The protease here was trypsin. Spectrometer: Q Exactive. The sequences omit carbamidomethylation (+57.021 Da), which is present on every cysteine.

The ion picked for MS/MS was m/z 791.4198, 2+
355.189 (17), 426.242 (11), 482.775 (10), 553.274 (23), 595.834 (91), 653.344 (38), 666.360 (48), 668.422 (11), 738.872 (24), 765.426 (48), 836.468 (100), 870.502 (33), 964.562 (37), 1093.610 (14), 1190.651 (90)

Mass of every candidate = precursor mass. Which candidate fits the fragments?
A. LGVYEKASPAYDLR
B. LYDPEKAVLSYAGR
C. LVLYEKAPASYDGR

B = LYDPEKAVLSYAGR.

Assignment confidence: 0.99
Peak annotations:
553.274  y5
666.360  y6
765.426  y7
836.468  y8
964.562  y9
482.775  y9++
1093.610  y10
1190.651  y11
595.834  y11++
653.344  y12++